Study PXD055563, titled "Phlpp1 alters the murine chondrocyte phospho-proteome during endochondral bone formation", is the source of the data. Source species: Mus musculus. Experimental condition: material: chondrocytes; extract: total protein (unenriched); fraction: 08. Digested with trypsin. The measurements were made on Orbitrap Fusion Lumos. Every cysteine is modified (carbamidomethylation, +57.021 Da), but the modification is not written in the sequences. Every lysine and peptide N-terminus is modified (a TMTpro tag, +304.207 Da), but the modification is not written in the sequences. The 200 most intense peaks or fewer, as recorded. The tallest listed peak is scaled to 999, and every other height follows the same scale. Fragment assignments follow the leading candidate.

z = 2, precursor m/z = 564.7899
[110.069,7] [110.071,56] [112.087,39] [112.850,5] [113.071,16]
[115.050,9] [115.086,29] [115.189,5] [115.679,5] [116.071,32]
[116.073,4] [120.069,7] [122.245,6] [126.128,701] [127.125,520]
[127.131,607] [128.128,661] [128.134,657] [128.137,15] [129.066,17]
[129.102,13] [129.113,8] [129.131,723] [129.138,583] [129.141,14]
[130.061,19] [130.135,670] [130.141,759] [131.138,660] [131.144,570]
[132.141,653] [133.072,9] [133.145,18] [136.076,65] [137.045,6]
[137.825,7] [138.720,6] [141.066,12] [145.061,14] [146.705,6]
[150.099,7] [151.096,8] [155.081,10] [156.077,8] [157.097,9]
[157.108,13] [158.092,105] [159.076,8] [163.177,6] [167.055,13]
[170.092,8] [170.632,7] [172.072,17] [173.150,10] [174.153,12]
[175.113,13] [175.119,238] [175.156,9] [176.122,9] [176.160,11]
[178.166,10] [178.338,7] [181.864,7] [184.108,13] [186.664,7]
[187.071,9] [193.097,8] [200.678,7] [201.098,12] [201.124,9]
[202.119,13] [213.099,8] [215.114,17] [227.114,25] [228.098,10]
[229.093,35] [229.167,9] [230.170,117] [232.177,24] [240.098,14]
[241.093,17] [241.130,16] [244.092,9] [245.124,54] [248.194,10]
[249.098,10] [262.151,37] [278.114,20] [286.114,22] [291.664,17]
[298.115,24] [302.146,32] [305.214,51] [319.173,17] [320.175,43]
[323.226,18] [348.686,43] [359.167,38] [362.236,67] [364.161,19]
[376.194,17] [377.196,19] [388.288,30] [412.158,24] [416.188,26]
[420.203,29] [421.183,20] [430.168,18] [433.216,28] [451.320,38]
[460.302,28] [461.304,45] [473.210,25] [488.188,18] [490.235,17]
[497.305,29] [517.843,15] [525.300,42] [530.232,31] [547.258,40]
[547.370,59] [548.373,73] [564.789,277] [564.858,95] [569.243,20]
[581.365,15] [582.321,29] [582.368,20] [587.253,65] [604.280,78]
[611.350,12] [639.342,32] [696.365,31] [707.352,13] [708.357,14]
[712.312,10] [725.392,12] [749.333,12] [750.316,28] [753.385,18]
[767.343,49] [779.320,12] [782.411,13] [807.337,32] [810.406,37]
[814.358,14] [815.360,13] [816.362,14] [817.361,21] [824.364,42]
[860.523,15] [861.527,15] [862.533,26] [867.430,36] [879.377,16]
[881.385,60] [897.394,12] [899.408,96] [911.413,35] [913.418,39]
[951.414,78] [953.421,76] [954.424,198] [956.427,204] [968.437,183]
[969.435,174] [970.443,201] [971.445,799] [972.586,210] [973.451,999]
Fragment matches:
112.087	R-NH3 immonium
126.128	reporter
127.125	reporter
127.131	reporter
128.128	reporter
128.134	reporter
128.137	reporter
129.113	R immonium
129.131	reporter
129.138	reporter
129.141	reporter
130.135	reporter
130.141	reporter
131.138	reporter
131.144	reporter
132.141	reporter
133.145	reporter
136.076	Y immonium
157.108	y1-H2O
158.092	y1-NH3
172.072	GGG internal
175.119	y1
176.122	y1+i
229.093	GGGG internal
245.124	y2-NH3
262.151	y2
278.114	YGG internal
302.146	y3-NH3
305.214	tag ion
319.173	y3
359.167	y4-NH3
362.236	b1
376.194	y4
416.188	y5-NH3
433.216	y5
473.210	y6-NH3
490.235	y6
497.305	a2
525.300	b2
530.232	y7-NH3
547.258	y7
564.789	prec^2
582.321	b3
587.253	y8-NH3
604.280	y8
611.350	a4
639.342	b4
696.365	b5
725.392	a6
749.333	y9-H2O
750.316	y9-NH3
753.385	b6
767.343	y9
782.411	a7
810.406	b7
867.430	b8
Call: GYGGGGGGSR
Conf.: near certain
Modified residues: only the fixed ones
Elemental formula: C40[13C]7H74N14[15N]2O16
Precursor error: +0.7 ppm
Intensity explained: 65%
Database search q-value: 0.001
Precursor neutral mass: 1127.565 Da
Residues whose order the peaks leave open: none